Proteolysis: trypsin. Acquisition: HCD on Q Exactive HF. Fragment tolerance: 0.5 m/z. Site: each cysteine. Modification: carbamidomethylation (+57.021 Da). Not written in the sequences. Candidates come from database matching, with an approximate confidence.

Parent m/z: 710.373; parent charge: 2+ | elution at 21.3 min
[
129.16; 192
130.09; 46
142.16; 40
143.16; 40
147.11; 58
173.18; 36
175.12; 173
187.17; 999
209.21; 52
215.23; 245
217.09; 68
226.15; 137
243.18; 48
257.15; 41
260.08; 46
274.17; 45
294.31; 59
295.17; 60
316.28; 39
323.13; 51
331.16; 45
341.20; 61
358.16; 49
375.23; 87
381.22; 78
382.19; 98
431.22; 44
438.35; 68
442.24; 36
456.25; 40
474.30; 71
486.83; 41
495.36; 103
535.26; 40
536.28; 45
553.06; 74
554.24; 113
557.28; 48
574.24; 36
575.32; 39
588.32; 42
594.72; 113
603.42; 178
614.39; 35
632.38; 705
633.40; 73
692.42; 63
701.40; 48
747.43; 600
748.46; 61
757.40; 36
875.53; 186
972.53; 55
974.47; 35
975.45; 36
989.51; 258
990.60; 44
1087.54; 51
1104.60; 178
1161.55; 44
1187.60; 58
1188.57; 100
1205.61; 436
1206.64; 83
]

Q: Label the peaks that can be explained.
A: y(1) at 175.12, y(2) at 274.17, y(3) at 375.23, y(4) at 474.30, y(5) at 575.32, y(6) at 632.38, y(7) at 747.43, y(8) at 875.53, y(8)²⁺ at 438.35, y(9) at 989.51, y(9)²⁺ at 495.36, y(10) at 1104.60, y(11) at 1205.61, y(11)²⁺ at 603.42, b(2) at 215.23, b(3) at 316.28, b(4) at 431.22, y(2)-NH3 at 257.15, y(3)-NH3 at 358.16, y(4)-H2O at 456.25, y(5)-H2O at 557.28, y(6)-H2O at 614.39, y(9)-NH3 at 972.53, y(10)-NH3 at 1087.54, y(11)-H2O at 1187.60, y(11)-NH3 at 1188.57, a(2) at 187.17, parent-H2O²⁺ at 701.40, y(6) isotope at 633.40, y(7) isotope at 748.46, y(9) isotope at 990.60, y(11) isotope at 1206.64

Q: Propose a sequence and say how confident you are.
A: TITDNKDGTVTVR
Probability: 99%
Next best: none close

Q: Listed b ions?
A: b2, b3 and b4.

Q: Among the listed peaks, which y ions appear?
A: y1, y2, y3, y4, y5, y6, y7, y8, y9, y10 and y11.

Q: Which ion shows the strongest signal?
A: The ion a(2) gives the peak at m/z 187.17; it corresponds to the first 2 residues (TI), charge 1+, minus CO.